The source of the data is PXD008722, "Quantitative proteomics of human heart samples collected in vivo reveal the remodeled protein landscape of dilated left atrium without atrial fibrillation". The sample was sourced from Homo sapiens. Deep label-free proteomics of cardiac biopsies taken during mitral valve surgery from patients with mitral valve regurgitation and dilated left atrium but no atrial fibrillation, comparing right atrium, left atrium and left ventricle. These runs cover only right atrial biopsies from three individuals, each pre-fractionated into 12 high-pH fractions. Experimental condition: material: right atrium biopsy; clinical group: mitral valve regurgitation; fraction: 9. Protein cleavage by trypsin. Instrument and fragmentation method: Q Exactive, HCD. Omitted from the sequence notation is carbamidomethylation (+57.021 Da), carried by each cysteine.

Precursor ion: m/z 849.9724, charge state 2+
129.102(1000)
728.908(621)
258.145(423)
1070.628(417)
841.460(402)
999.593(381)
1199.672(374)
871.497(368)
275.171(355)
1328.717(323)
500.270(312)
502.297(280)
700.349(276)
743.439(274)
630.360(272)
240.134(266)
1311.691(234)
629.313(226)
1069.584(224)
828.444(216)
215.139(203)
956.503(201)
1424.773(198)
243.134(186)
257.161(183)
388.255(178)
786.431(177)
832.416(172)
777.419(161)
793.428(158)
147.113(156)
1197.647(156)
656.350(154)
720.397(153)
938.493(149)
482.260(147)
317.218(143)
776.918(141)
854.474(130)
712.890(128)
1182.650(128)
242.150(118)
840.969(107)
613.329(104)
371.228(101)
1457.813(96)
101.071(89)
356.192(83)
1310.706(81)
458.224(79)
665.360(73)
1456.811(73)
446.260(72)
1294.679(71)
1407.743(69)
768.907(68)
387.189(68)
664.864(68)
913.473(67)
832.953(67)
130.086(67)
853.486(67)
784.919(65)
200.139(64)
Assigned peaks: immonium Q 101.07, y1-H2O 129.10, y1-NH3 130.09, y1 147.11, internal AK 200.14, a2 215.14, internal QI 242.15, b2 243.13, y2-H2O 257.16, y2-NH3 258.15, y2 275.17, internal IQN 356.19, b3 371.23, internal EKE 387.19, y3 388.26, internal KEEA 458.22, b4-H2O 482.26, b4 500.27, y4 502.30, y5-NH3 613.33, b5 629.31, y5 630.36, b11++ 656.35, y11++ 664.86, y11++ isotope 665.36, b6 700.35, b12++ 712.89, y12-NH3++ 720.40, y12++ 728.91, y6 743.44, b13++ 776.92, b13++ isotope 777.42, y13-NH3++ 784.92, y13++ 793.43, b7 828.44, p-H2O++ 840.97, p-NH3++ 841.46, y7-NH3 854.47, y7 871.50, b8-H2O 938.49, b8 956.50, y8 999.59, b9 1069.58, y9 1070.63, y10-NH3 1182.65, b10 1197.65, y10 1199.67, y11-H2O 1310.71, b11 1311.69, y11 1328.72, b12-NH3 1407.74, b12 1424.77, y12 1456.81, y12 isotope 1457.81
Possible peptides:
* LEKEEAKQIQNLQK - confident
Elemental formula: C73H127N21O25; Calculated mass: 1697.9312 Da; Intensity explained: 91%; Backbone bonds with an ion: 13 of 13; Order taken from the database: none